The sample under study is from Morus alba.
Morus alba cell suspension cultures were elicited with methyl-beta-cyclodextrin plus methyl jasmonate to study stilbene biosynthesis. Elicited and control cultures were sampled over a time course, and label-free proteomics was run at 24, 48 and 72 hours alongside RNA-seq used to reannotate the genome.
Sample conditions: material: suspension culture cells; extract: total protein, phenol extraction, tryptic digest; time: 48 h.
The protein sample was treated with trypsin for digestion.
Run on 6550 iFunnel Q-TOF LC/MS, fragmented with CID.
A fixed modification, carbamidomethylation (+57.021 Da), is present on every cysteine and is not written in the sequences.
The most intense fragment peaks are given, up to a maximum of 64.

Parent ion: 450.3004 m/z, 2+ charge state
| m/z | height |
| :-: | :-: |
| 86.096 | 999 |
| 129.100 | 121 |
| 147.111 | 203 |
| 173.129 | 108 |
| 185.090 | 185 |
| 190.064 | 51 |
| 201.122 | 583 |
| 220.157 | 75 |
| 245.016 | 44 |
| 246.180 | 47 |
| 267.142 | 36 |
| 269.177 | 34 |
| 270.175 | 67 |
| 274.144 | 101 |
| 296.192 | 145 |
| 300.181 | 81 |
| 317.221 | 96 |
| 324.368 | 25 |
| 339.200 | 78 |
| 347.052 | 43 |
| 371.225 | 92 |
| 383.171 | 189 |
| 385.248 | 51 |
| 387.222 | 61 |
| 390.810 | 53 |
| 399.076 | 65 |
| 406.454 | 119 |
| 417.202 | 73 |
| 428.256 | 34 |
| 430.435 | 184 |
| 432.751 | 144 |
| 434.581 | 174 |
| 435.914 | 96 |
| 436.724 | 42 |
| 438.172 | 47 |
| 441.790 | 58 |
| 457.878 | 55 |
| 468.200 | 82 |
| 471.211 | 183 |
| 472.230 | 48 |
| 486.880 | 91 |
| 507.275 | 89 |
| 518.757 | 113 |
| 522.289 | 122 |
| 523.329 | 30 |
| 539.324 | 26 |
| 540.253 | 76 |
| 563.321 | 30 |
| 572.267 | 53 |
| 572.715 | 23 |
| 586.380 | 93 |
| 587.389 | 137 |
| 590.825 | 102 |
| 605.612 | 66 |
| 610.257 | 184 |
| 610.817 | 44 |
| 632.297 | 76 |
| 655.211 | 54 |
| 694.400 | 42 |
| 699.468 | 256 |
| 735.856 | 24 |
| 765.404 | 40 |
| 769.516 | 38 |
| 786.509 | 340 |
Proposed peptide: ISLGVLAVK (0.99)
Mods: none | Formula: C42H78N10O11 | Theoretical neutral mass: 898.5852 Da | Precursor error: +1.2 ppm | Share of listed intensity explained: 45% | Bonds covered: 7 of 8 | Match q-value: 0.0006 | Protein match: Eukaryotic translation initiation factor 3 subunit E (L484_016559, W9R6I1) | Residues: 356-364
Assignments:
y1 +K: 147.111
y2 +V: 246.180
y3 +A: 317.221
y6 +GVL: 586.380
y7 +L: 699.468
y8 +S: 786.509
b2 +IS: 201.122
b4 +LG: 371.225
y1-H2O: 129.100
y8-NH3++: 385.248
b3-H2O: 296.192
a2: 173.129
p-NH3++: 441.790
immonium L/I: 86.096